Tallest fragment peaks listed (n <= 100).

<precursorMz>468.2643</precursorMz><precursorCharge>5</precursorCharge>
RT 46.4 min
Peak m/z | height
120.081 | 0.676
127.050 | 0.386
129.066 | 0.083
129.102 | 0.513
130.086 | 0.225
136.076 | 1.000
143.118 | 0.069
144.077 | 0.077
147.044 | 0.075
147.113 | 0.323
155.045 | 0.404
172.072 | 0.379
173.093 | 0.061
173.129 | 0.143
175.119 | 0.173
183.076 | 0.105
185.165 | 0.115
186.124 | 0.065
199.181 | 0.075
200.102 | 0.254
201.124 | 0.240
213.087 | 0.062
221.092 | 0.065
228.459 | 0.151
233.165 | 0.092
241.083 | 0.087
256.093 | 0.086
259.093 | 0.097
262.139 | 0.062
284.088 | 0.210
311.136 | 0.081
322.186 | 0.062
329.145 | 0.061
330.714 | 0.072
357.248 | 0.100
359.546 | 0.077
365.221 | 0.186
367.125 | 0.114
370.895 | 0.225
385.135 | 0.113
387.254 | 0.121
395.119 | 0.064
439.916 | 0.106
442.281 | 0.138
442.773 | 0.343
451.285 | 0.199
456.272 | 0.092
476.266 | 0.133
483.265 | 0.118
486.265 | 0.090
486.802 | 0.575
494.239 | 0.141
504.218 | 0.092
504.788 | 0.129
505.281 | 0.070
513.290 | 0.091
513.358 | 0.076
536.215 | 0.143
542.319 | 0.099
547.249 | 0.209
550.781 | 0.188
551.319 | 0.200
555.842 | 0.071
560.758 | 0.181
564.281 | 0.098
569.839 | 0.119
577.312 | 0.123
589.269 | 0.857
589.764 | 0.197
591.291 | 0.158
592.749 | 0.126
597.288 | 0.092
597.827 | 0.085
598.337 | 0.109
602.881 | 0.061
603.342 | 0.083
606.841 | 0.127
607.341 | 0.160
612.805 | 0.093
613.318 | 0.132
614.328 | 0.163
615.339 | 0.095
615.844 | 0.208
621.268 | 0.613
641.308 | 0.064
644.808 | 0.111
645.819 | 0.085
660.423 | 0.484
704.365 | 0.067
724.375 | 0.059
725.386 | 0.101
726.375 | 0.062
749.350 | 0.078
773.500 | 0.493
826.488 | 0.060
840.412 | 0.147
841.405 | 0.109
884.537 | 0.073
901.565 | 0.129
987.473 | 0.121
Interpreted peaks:
- 147.113: y1 +K
- 660.423: y6
- 330.714: y6 2+
- 773.500: y7 +L
- 387.254: y7 2+
- 901.565: y8 +Q
- 451.285: y8 2+
- 551.319: y10 2+ +AE
- 615.339: y11 2+ +Q
- 129.102: y1-H2O
- 130.086: y1-NH3
- 186.124: y2-H2O
- 884.537: y8-NH3
- 442.773: y8-NH3 2+
- 542.319: y10-H2O 2+
- 606.841: y11-NH3 2+
- 494.239: b4-H2O
- 607.341: b5-H2O
- 120.081: immonium F
Rank 1: WDPIILKNQQAEQLVFPLGK
Certainty: fairly confident
Elemental formula: C110H173N27O29
Calculated mass: 2336.2893 Da
Share of listed intensity explained: 27%
Backbone bonds with an ion: 6 of 19
From protein: U3 small nucleolar RNA-associated protein 14 homolog C (UTP14C, Q5TAP6)
Residues: 143-162
Precursor neutral mass: 2336.285 Da

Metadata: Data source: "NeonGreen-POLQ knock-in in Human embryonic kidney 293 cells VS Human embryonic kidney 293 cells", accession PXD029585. Material from Homo sapiens was analysed. Recorded for this sample: strain: HEK-293T; material: nuclear extract; extract: mNeonGreen-Trap immunoprecipitation. Enzyme: trypsin. The measurements used Orbitrap Exploris 480 as the mass spectrometer and HCD for fragmentation.